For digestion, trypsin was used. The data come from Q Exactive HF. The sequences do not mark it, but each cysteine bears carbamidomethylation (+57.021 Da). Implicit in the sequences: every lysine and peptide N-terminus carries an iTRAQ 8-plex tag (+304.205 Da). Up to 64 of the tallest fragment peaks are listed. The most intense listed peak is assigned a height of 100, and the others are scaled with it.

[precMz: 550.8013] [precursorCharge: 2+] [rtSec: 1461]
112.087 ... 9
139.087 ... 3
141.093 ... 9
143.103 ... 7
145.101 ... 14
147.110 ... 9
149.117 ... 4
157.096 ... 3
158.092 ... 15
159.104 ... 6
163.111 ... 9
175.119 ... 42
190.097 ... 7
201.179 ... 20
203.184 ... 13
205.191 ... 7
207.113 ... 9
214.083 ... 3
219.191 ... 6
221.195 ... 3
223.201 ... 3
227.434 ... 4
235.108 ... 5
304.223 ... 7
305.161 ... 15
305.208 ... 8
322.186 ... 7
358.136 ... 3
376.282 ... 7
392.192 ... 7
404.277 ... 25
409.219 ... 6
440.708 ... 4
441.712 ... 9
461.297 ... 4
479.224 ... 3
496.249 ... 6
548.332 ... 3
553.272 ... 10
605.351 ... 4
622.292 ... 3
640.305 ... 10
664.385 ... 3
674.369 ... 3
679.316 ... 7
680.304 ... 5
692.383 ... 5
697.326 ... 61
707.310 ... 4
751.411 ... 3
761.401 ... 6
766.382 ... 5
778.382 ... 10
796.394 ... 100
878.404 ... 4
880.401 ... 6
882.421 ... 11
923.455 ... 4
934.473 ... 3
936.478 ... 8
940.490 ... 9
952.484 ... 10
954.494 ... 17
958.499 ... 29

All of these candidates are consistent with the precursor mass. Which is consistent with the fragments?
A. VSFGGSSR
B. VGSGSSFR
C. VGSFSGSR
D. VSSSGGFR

The peptide is VGSGSSFR (B). How many b and y ions does each candidate match? 3 for A, 12 for B, 7 for C and 4 for D.

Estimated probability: 0.99
Ion assignments:
| m/z | ion |
|---|---|
| 112.087 | imm(R-NH3) |
| 158.092 | y1-NH3 |
| 175.119 | y1 |
| 305.161 | y2-NH3 |
| 322.186 | y2 |
| 376.282 | a1 |
| 392.192 | y3-NH3 |
| 404.277 | b1 |
| 409.219 | y3 |
| 461.297 | b2 |
| 479.224 | y4-NH3 |
| 496.249 | y4 |
| 548.332 | b3 |
| 553.272 | y5 |
| 605.351 | b4 |
| 622.292 | y6-H2O |
| 640.305 | y6 |
| 674.369 | b5-H2O |
| 679.316 | y7-H2O |
| 680.304 | y7-NH3 |
| 692.383 | b5 |
| 697.326 | y7 |
| 761.401 | b6-H2O |